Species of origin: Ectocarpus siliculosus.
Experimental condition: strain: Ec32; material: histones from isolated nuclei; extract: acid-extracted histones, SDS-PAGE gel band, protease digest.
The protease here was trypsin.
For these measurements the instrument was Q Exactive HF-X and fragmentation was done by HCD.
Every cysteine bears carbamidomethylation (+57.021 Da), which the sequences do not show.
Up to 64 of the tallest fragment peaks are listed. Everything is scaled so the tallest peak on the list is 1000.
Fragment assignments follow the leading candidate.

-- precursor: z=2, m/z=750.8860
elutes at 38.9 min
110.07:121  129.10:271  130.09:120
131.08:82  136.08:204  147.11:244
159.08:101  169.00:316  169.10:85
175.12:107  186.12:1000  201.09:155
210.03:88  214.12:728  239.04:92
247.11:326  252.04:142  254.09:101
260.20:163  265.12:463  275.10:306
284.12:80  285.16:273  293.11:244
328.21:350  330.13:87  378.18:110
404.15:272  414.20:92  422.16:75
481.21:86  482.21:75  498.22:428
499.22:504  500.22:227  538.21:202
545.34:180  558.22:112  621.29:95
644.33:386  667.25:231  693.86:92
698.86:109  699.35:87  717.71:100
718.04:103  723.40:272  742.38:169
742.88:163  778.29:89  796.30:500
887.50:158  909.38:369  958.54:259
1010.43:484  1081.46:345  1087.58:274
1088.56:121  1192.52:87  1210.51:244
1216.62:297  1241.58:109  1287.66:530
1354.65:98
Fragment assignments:
147.11	y1
260.20	y2
545.34	y4
887.50	y7
958.54	y8
1087.58	y9
1216.62	y10
1287.66	y11
644.33	y11^2
693.86	y12^2
214.12	b2
285.16	b3
414.20	b4
1241.58	b11
621.29	b11^2
1354.65	b12
129.10	y1-18
130.09	y1-17
186.12	a2
742.38	parent-17^2
330.13	int. AEE
Proposed sequence: NVAEEANIDRELK (0.99)
Modifications: none
Elemental formula: C62H105N19O24
Theoretical neutral mass: 1499.7580 Da
Mass error: -0.4 ppm
Matched intensity: 39%
Cleavages seen: 9 of 12
Precursor neutral mass: 1499.757 Da
Stretches of unproven order: N7-D9, R10-E11
Probable co-eluting peptide: EYEATLEECCAK, charge 2, m/z 751.81; its peaks: b2 293.11, y3 378.18, b3 422.16, y4 538.21, y5 667.25, y6 796.30, y7 909.38, y8 1010.43, y9 1081.46, y10 1210.51